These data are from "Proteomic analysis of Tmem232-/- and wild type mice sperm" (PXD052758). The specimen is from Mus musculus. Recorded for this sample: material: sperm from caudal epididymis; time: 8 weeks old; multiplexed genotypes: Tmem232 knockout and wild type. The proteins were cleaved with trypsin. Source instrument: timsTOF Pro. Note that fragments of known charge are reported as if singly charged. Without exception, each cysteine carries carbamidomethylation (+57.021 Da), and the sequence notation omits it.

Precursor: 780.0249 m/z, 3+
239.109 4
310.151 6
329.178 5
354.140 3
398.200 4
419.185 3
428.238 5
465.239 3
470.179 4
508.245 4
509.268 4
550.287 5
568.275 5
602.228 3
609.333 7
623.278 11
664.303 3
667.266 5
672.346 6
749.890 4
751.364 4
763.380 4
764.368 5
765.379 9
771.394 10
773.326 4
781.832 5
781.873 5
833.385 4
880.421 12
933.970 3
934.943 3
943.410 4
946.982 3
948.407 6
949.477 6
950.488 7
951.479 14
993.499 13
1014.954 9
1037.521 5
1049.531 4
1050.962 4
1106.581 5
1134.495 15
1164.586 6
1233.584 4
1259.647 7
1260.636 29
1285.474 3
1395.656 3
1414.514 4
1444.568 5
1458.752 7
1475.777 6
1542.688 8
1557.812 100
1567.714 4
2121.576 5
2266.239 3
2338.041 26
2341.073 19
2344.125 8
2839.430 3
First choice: THACMGLTAESWLEKDEFGR, highly likely
Share of listed intensity explained: 21%
Bond coverage: 9 of 19
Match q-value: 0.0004
Precursor neutral mass: 2337.053 Da
Residues the ladder does not order: T1-A3, M5-L7, T8-A9, E10-W12, E17-R20
What each peak is: y(4) (508.245) | y(5) (623.278) | y(6) (751.364) | y(7) (880.421) | y(8) (993.499) | y(11) (1395.656) | y(13) (1567.714) | y(16)++ (934.943) | y(17)++ (1014.954) | b(3) (310.151) | b(4) (470.179) | b(9) (943.410) | p (2338.041)